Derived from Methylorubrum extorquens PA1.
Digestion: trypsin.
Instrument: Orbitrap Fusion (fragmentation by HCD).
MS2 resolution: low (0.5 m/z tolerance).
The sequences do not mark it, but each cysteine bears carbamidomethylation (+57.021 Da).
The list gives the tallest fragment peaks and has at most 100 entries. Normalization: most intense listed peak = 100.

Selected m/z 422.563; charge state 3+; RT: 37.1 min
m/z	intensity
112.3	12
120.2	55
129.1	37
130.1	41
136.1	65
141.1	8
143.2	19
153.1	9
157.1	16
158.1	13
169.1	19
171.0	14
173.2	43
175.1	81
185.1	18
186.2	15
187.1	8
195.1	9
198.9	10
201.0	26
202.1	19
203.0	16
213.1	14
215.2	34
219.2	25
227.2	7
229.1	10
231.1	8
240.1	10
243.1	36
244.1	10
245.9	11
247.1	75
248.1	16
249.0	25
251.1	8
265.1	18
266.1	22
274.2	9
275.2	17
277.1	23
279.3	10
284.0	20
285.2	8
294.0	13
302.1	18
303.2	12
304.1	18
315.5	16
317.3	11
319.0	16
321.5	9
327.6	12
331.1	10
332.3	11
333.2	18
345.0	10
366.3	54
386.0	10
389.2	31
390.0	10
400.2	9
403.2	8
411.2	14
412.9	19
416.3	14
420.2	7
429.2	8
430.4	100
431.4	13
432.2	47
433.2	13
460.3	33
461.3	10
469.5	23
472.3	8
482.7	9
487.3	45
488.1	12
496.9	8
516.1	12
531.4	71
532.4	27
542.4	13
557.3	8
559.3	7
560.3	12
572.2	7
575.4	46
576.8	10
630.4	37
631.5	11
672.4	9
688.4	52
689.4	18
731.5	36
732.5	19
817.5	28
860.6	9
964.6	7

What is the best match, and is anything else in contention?
EYLETVVKER (99%)

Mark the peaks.
imm. Y (136.1); y1 (175.1); b2-H2O (275.2); b5 2+ (319.0); y6 2+ (366.3); y3 (432.2); y3 iso1 (433.2); y8 2+ (487.3); y4 (531.4); y4 iso1 (532.4); y5 (630.4); y5 iso1 (631.5); y6 (731.5); y6 iso1 (732.5); y7 (860.6)

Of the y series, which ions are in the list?
y1, y3, y4, y5, y6, y7 and y8.